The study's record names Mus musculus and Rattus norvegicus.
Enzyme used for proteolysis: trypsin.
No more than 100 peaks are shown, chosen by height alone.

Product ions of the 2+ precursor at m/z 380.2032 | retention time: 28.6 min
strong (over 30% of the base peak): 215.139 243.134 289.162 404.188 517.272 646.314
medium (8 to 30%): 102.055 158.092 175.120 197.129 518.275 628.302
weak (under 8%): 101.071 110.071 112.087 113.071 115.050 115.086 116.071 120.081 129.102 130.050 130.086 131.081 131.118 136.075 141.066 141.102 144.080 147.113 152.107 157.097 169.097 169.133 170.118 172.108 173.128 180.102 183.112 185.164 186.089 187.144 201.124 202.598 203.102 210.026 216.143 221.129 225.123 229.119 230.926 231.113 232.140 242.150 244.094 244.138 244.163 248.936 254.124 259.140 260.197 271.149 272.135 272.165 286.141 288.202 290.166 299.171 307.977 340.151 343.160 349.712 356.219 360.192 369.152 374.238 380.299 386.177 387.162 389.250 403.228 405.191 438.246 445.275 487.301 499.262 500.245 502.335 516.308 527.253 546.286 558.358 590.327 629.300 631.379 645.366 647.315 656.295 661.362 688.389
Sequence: LELDGGR (prob. 0.99)
Modified residues: none
Calculated mass: 758.3923 Da
Bonds covered: 6 of 6
Observed mass: 758.392 Da
Labelled peaks:
ion	m/z
y1	175.120
y2	232.140
y3	289.162
y4	404.188
y4++	202.598
y5	517.272
y5++	259.140
y6	646.314
b2	243.134
b3	356.219
y1-NH3	158.092
y3-H2O	271.149
y3-NH3	272.135
y4-H2O	386.177
y4-NH3	387.162
y5-H2O	499.262
y5-NH3	500.245
y6-H2O	628.302
b2-H2O	225.123
a2	215.139
internal GG	115.050
internal LD-CO	201.124
internal LD	229.119
internal LDG	286.141
internal LDGG	343.160
imm(E)	102.055
imm(R-NH3)	112.087
a2 M+1	216.143
b2 M+1	244.138
y3 M+1	290.166
y4 M+1	405.191
y5 M+1	518.275
y6-H2O M+1	629.300
y6 M+1	647.315